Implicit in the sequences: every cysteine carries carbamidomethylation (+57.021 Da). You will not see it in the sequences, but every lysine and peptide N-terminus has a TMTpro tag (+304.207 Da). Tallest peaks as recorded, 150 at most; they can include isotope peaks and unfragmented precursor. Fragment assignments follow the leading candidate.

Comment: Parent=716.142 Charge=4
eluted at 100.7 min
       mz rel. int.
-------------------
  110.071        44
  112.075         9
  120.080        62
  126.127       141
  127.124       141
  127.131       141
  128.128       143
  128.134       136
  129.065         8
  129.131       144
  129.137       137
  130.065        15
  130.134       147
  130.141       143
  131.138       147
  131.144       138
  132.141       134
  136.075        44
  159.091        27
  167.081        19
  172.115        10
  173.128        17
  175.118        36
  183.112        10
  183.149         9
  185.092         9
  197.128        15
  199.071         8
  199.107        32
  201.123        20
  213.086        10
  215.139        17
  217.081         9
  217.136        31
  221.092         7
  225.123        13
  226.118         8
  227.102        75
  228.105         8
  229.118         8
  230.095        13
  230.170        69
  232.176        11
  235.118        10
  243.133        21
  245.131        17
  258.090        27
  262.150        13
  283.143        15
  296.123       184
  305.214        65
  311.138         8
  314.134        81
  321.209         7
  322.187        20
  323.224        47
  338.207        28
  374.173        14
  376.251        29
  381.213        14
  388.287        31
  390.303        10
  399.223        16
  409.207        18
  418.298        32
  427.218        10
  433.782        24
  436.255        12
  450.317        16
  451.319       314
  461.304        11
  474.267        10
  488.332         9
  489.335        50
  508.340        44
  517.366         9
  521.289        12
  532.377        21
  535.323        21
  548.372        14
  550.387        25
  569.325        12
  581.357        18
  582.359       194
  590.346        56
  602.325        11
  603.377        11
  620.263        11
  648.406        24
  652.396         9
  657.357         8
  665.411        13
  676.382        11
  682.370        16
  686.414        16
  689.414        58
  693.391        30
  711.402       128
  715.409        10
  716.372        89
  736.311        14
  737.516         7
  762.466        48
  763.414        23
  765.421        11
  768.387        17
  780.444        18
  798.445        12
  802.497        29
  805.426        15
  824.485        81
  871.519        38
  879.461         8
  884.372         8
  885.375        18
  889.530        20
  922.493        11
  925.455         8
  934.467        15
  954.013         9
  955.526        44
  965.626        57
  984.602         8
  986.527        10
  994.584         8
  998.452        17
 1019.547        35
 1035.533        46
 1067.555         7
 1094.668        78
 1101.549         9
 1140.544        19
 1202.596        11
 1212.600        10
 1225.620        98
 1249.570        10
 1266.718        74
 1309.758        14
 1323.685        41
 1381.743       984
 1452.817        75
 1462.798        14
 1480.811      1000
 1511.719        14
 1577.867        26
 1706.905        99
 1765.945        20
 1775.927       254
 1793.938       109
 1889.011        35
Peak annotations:
* 451.319 = y1
* 582.359 = y2
* 711.402 = y3
* 824.485 = y4
* 955.526 = y5
* 737.516 = b1
* 433.782 = b2++
* 965.626 = b3
* 1094.668 = b4
* 1266.718 = b6
* 1381.743 = b7
* 1480.811 = b8
* 1577.867 = b9
* 1706.905 = b10
* 1793.938 = b11
* 954.013 = b12++
* 693.391 = y3-H2O
* 569.325 = y7-H2O++
* 682.370 = b7-H2O++
* 1462.798 = b8-H2O
* 1775.927 = b11-H2O
* 1889.011 = b12-H2O
* 1067.555 = b14-NH3++
* 1452.817 = a8
* 1765.945 = a11
* 173.128 = int. SI-CO
* 183.112 = int. SI-H2O
* 197.128 = int. VP
* 199.071 = int. ES-H2O
* 199.107 = int. PE-CO
* 201.123 = int. SI
* 215.139 = int. LE-CO
* 217.081 = int. ES
* 217.136 = int. IM-CO
* 225.123 = int. LE-H2O
* 227.102 = int. PE
* 229.118 = int. EV
* 243.133 = int. LE
* 245.131 = int. IM
* 296.123 = int. PES-H2O
* 314.134 = int. PES
* 374.173 = int. MLE
* 427.218 = int. PESI
* 305.214 = whole tag
* 126.127 = reporter ion
* 127.124 = reporter ion
* 127.131 = reporter ion
* 128.128 = reporter ion
* 128.134 = reporter ion
* 129.131 = reporter ion
* 129.137 = reporter ion
* 130.134 = reporter ion
* 130.141 = reporter ion
* 131.138 = reporter ion
* 131.144 = reporter ion
* 132.141 = reporter ion
* 228.105 = int. PE isotope
Interpretation: KEVEGDDVPESIMLEMK 99%
PTMs: only the fixed ones
Explained intensity: 75%
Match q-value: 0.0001
Source protein: Heterogeneous nuclear ribonucleoprotein U-like protein 2 (Hnrnpul2, Q00PI9)
Location: 575-591
Species: Mus musculus
Neutral mass: 2860.539 Da
Order not shown by the fragments: G5-D6
Probably mixed in: LGDVISIQPCPDVK, charge 3, m/z 717.08; its peaks: y2 550.387, b3 590.346, y3 665.411, b4 689.414, y4 762.466, b5 802.497, b6 889.530, y5 922.493, y6 1019.547

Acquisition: Material from Mus musculus was analysed. Conditions of this sample: material: chondrocytes; extract: total protein (unenriched); fraction: 10. The proteins had been digested by trypsin. MS instrument: Orbitrap Fusion Lumos.